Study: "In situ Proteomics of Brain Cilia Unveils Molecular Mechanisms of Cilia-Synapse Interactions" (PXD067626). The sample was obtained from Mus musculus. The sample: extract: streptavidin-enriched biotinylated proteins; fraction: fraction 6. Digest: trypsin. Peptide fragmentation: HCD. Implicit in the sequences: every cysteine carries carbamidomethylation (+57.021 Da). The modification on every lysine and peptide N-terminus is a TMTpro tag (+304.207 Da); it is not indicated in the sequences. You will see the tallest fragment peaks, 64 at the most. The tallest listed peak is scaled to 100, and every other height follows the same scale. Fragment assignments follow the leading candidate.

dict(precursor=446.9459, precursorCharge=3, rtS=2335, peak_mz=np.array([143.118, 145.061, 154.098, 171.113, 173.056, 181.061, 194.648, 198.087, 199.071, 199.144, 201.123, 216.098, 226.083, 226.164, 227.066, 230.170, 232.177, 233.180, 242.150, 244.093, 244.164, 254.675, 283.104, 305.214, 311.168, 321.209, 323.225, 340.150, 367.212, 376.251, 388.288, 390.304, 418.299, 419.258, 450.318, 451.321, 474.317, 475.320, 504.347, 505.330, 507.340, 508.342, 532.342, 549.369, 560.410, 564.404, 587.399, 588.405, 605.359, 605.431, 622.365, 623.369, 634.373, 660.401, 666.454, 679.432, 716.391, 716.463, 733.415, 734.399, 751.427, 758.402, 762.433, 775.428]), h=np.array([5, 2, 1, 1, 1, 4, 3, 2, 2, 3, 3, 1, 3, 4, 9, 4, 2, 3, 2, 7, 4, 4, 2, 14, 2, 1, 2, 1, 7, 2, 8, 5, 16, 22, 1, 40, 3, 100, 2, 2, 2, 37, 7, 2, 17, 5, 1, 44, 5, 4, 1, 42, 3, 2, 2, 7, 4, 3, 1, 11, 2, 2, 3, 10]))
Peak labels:
ion	m/z
y1 +K	451.321
y1^2	226.164
y2 +G	508.342
y2^2	254.675
y3 +D	623.369
y4 +Q	751.427
b1 +L	418.299
b2 +G	475.320
b3 +L	588.405
b4 +Q	716.463
y3-H2O	605.359
y4-H2O	733.415
y4-NH3	734.399
y4-H2O^2	367.212
a1	390.304
a3	560.410
internal GL-CO	143.118
internal DG-CO	145.061
internal GL	171.113
internal DG	173.056
internal QD-CO	216.098
internal LQ	242.150
internal QD	244.093
cleaved tag	305.214
Assignment: LGLQDGK
Match confidence: confident, 99%
Not ruled out: nothing close
Calculated mass: 1337.8164 Da; Precursor error: -0.4 ppm; Explained intensity: 71%; Backbone bonds with an ion: 6 of 6; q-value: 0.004; Species: Mus musculus; Stretches of unproven order: none